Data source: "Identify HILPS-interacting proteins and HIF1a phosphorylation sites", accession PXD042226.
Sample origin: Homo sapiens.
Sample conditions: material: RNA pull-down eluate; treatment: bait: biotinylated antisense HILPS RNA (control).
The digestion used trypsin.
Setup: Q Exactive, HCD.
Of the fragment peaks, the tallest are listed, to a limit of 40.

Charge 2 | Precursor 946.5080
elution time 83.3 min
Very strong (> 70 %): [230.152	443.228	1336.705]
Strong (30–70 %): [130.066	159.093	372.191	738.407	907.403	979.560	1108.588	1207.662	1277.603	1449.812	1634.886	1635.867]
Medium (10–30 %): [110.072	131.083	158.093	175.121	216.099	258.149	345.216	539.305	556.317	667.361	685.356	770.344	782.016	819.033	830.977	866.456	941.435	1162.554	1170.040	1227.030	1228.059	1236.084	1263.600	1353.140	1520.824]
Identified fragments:
- 110.072: imm H
- 131.083: a1+
- 158.093: y1-NH3+
- 175.121: y1+
- 230.152: a2+
- 258.149: b2+
- 372.191: b3+
- 443.228: b4+
- 539.305: y4+
- 556.317: b5+
- 667.361: y5+
- 685.356: b6+
- 738.407: y6+
- 866.456: y7+
- 979.560: y8+
- 1108.588: y9+
- 1207.662: y10+
- 1336.705: y11+
- 1449.812: y12+
- 1520.824: y13+
- 1634.886: y14+
Rank 1: (+57.02)-TVNALEVELQAQHNLR (prob. 0.70)
Measured neutral mass: 1891.001 Da